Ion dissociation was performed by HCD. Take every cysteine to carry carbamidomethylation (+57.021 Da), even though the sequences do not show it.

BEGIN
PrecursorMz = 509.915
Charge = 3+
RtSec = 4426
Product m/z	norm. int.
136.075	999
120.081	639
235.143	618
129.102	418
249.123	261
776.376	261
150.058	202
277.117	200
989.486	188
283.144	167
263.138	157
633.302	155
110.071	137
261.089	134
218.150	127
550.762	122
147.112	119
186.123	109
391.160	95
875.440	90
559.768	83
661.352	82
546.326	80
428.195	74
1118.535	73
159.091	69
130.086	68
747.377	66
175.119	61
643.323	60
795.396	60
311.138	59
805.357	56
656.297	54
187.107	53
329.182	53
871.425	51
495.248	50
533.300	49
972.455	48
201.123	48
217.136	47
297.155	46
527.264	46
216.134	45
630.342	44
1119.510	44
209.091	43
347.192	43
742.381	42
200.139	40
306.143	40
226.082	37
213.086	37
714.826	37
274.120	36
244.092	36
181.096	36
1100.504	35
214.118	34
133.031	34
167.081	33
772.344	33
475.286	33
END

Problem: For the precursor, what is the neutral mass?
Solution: Multiplying (m/z − 1.00728) by 3 gives a neutral mass of 1526.723 Da.

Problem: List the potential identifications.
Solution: {"VYFENVDDAKEAK": "very high"}

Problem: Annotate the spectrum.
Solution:
147.112  y1
218.150  y2
347.192  y3
475.286  y4
546.326  y5
661.352  y6
776.376  y7
875.440  y8
989.486  y9
495.248  y9²⁺
1118.535  y10
559.768  y10²⁺
633.302  y11²⁺
263.138  b2
129.102  y1-H2O
130.086  y1-NH3
200.139  y2-H2O
201.123  y2-NH3
329.182  y3-H2O
972.455  y9-NH3
550.762  y10-H2O²⁺
235.143  a2
186.123  internal-NV-CO
214.118  internal-NV
226.082  internal-EN-H2O
244.092  internal-EN
249.123  internal-FE-CO
277.117  internal-FE
283.144  internal-YF-CO
311.138  internal-YF
391.160  internal-FEN
120.081  immonium F
136.075  immonium Y

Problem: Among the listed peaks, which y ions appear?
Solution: y1, y2, y3, y4, y5, y6, y7, y8, y9, y10 and y11.

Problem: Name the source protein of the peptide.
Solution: Transformer-2 protein homolog beta (TRA2B, P62995), residues 164 to 176.